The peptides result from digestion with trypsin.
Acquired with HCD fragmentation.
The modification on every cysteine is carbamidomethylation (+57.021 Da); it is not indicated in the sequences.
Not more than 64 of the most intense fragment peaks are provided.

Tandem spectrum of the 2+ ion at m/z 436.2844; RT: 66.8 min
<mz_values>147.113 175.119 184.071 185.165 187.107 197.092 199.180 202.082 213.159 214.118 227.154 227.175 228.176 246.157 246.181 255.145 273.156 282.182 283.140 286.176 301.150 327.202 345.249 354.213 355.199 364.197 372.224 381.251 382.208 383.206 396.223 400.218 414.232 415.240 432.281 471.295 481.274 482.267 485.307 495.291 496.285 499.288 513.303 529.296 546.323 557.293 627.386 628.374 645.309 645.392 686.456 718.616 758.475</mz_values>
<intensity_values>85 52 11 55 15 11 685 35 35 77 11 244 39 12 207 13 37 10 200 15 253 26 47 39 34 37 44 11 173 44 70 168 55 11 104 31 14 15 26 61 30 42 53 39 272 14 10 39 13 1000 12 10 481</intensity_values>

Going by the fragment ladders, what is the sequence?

The neutral mass of the precursor (m/z 436.2844, 2+) is 870.554 Da.

y ladder from the C-terminus, baseline water + proton = 19.018:
y1 147.113: +128.095 = K
y2 246.181: +99.068 = V
y3 345.249: +99.068 = V
y4 432.281: +87.032 = S
y5 546.323: +114.042 = N
y6 645.392: +99.069 = V
y7 758.475: +113.083 = L/I
End of the y ladder to MH+: 113.09 = L/I

So the match is ILVNSVVK, and its mass works out to 870.554 Da. The mass differences alone cannot distinguish L from I.

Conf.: 99%
Peak labels: 147.113: y1, 246.181: y2, 345.249: y3, 432.281: y4, 546.323: y5, 645.392: y6, 758.475: y7, 227.175: b2, 529.296: y5-17, 627.386: y6-18, 199.180: a2, 184.071: internal-NS-18, 185.165: internal-LV-28, 187.107: internal-SV, 202.082: internal-NS, 213.159: internal-LV, 214.118: internal-VN, 283.140: internal-VNS-18, 286.176: internal-SVV, 301.150: internal-VNS, 327.202: internal-LVN, 400.218: internal-VNSV, 414.232: internal-LVNS